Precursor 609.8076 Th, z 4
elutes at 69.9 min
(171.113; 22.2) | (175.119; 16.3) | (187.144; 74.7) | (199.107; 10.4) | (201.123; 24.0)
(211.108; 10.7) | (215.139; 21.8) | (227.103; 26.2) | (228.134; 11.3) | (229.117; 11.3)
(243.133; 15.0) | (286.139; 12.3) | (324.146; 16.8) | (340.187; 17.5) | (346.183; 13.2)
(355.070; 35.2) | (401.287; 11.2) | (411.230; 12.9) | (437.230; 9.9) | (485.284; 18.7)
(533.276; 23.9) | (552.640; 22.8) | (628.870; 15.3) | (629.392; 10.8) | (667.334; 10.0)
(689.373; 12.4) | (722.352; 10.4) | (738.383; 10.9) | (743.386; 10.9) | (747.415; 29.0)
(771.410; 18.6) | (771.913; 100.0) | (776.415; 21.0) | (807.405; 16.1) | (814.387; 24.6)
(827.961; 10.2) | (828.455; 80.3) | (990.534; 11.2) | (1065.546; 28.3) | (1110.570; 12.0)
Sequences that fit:
* HWLFTEFPELAPSQNQNHLK: very likely
Intensity explained: 14%; Stretches of unproven order: H1-W2, F4-E6, P8-A11, P12-K20
Peak assignments:
(171.113; 22.2) "unknown" | (175.119; 16.3) "unknown" | (187.144; 74.7) "unknown" | (199.107; 10.4) "unknown" | (201.123; 24.0) "unknown"
(211.108; 10.7) "unknown" | (215.139; 21.8) "unknown" | (227.103; 26.2) "unknown" | (228.134; 11.3) "unknown" | (229.117; 11.3) "unknown"
(243.133; 15.0) "unknown" | (286.139; 12.3) "unknown" | (324.146; 16.8) "b2" | (340.187; 17.5) "unknown" | (346.183; 13.2) "unknown"
(355.070; 35.2) "unknown" | (401.287; 11.2) "unknown" | (411.230; 12.9) "unknown" | (437.230; 9.9) "b3" | (485.284; 18.7) "unknown"
(533.276; 23.9) "y9++" | (552.640; 22.8) "unknown" | (628.870; 15.3) "unknown" | (629.392; 10.8) "unknown" | (667.334; 10.0) "y17+++"
(689.373; 12.4) "unknown" | (722.352; 10.4) "unknown" | (738.383; 10.9) "y13++" | (743.386; 10.9) "unknown" | (747.415; 29.0) "unknown"
(771.410; 18.6) "unknown" | (771.913; 100.0) "unknown" | (776.415; 21.0) "unknown" | (807.405; 16.1) "unknown" | (814.387; 24.6) "b6"
(827.961; 10.2) "unknown" | (828.455; 80.3) "unknown" | (990.534; 11.2) "unknown" | (1065.546; 28.3) "y9" | (1110.570; 12.0) "unknown"

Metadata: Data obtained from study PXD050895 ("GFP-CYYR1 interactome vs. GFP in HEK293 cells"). Sampled organism(s): Homo sapiens. Experimental condition: strain: HEK293; material: cell lysate; extract: GFP-Trap affinity pull-down. Digestion enzyme: trypsin. Mass spectrometer Q Exactive HF-X, fragmentation HCD.